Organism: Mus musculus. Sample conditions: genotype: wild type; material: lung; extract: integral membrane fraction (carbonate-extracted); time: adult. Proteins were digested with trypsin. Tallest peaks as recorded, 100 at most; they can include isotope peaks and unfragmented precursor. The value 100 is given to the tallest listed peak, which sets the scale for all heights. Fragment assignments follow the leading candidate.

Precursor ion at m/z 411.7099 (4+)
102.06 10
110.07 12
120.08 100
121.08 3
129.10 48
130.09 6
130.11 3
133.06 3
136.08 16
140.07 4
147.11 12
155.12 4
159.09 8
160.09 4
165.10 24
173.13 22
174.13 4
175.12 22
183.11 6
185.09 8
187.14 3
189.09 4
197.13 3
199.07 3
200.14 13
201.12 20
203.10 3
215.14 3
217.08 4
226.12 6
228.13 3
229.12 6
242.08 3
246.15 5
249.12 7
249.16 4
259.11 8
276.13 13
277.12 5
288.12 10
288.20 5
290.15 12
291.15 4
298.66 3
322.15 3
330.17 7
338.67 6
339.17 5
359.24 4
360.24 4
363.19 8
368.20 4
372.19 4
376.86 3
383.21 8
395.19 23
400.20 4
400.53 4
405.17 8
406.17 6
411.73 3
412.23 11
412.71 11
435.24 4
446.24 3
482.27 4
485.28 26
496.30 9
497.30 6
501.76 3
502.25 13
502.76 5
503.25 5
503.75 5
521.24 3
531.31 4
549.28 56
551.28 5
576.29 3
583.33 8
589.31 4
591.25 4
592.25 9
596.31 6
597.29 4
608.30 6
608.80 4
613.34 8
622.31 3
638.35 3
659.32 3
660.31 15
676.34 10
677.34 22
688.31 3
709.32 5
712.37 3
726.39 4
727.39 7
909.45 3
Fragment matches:
175.12 y1
246.15 y2
383.21 y3
496.30 y4
583.33 y5
712.37 y6
551.28 y9++
608.30 y10++
229.12 b2
909.45 y8-CH4SO
576.29 y10-CH4SO++
622.31 b11-H2O++
201.12 a2
102.06 E immonium
110.07 H immonium
497.30 y4 iso1
608.80 y10++ iso1
Peptide: VESLNKNM[+15.9949]ESLHAR 0.90
PTMs: oxidation on M8; Formula: C67H114N22O24S; Monoisotopic mass: 1642.8097 Da; Share of listed intensity explained: 15%; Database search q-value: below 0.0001; Protein: Spectrin alpha chain, erythrocytic 1 (Spta1, P08032); Position in protein: 872-885; Residues whose order the peaks leave open: V1-E2, S3-L4, K6-M8